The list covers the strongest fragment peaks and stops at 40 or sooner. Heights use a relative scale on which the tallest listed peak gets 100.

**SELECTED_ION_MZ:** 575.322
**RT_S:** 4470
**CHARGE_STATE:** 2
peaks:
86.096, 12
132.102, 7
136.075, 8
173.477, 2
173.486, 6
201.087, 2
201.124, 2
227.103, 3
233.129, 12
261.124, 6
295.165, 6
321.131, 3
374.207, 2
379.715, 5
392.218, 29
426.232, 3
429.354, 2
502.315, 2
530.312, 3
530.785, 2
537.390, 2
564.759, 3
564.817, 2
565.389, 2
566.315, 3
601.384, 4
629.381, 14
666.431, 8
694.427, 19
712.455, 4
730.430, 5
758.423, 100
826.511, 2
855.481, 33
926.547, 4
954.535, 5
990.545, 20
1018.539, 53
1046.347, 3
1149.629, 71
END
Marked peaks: 132.10 (y1 +I); 295.17 (y2 +Y); 392.22 (y3 +P); 261.12 (b2 +M[+15.9949]L); 530.31 (b4 +RI); 629.38 (b5 +V); 758.42 (b6 +E); 379.72 (b6^2); 855.48 (b7 +P); 1018.54 (b8 +Y); 374.21 (y3-18); 694.43 (b6-64); 954.54 (b8-64); 233.13 (a2); 502.32 (a4); 601.38 (a5); 730.43 (a6); 990.55 (a8); 566.32 (parent-18^2); 1149.63 (parent); 227.10 (internal EP); 86.10 (imm L/I); 136.08 (imm Y)
Assignment: M[+15.9949]LRIVEPYI, almost certain
Mods: oxidation on M1
Formula: C53H88N12O14S
Calculated mass: 1148.6264 Da
Backbone bonds with an ion: 6 of 8

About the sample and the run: The origin of the sample is Homo sapiens. Conditions of this sample: run type: fraction series; strain: SK-N-MC expressing HLA-A*02:01; material: cells; health: Ewing sarcoma; treatment: untreated; extract: HLA class I peptides (bb7.2 immunoprecipitation); fraction: 1. No protease was added before measurement. MS used: Orbitrap Fusion.